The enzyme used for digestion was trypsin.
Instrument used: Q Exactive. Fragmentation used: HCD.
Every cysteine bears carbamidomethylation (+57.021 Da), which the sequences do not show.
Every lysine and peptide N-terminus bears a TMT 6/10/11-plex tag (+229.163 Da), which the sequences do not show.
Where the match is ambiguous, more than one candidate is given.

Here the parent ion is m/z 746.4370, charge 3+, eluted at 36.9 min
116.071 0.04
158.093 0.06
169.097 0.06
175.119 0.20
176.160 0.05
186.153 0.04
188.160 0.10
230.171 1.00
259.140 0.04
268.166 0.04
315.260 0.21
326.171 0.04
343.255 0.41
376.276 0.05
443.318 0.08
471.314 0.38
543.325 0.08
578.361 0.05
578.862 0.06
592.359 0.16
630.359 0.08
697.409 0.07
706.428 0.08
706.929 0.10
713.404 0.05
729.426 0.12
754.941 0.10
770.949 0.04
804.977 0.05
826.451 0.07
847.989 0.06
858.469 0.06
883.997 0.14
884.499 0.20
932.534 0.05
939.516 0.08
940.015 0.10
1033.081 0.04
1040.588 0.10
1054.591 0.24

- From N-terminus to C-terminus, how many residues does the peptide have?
  16 residues in total.

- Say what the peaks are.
  y1 175.119
y5 543.325
y6 630.359
y7 729.426
y8 858.469
y10 1054.591
y11 2+ 706.428
y12 2+ 770.949
y14 2+ 883.997
b1 343.255
b2 471.314
b4 697.409
b5 826.451
b6 2+ 592.359
b9 2+ 754.941
b11 2+ 847.989
y1-NH3 158.093
y2-NH3 259.140
a1 315.260
a2 443.318
internal PA 169.097
internal PAV 268.166
internal PVE 326.171
internal PEEK 713.404
intact tag 230.171
y11 2+ M+1 706.929
y14 2+ M+1 884.499

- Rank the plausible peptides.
  IQPEEKPVEVSPAVTR
Confidence: 99%
Not ruled out: none close